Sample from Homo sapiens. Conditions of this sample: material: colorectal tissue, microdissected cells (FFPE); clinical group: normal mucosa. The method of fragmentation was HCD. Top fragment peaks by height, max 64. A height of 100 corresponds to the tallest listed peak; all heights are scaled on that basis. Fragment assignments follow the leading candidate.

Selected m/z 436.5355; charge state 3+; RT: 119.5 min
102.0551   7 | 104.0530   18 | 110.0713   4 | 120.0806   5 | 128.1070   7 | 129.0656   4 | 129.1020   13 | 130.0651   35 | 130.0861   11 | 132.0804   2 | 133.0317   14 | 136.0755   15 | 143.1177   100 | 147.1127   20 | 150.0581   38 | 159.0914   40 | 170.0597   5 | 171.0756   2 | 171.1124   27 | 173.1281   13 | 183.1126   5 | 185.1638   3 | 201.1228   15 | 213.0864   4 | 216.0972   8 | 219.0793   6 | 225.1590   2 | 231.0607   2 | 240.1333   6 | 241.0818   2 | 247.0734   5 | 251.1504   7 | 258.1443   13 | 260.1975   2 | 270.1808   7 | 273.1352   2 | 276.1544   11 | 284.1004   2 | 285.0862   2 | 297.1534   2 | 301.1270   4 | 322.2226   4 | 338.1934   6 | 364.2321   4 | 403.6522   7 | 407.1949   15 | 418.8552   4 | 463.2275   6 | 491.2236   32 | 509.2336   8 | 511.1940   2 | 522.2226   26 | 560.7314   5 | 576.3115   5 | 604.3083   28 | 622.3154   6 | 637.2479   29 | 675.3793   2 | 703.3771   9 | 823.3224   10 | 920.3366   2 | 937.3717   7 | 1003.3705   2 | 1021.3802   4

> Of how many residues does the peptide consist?
Residue count: 11.

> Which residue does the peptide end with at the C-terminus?
Lysine, K.

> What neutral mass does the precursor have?
Neutral mass = 3 × (m/z − 1.00728) = 1306.585 Da.

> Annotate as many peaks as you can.
* 147.1127 = y1
* 276.1544 = y2
* 407.1949 = y3
* 522.2226 = y4
* 637.2479 = y5
* 823.3224 = y6
* 937.3717 = y7
* 171.1124 = b2
* 270.1808 = b3
* 129.1020 = y1-18
* 130.0861 = y1-17
* 258.1443 = y2-18
* 403.6522 = y6-17^2+
* 920.3366 = y7-17
* 511.1940 = y8-17^2+
* 560.7314 = y9-17^2+
* 143.1177 = a2
* 173.1281 = int. VT-28
* 183.1126 = int. VT-18
* 201.1228 = int. VT
* 216.0972 = int. TN
* 219.0793 = int. DM-28
* 231.0607 = int. DD
* 247.0734 = int. DM
* 273.1352 = int. NW-28
* 301.1270 = int. NW
* 102.0551 = imm E
* 104.0530 = imm M
* 159.0914 = imm W

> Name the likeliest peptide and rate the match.
GIVTNWDDMEK (0.99)

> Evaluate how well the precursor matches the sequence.
The error is -1.3 ppm, given a calculated m/z of 436.5361.

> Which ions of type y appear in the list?
y1, y2, y3, y4, y5, y6 and y7.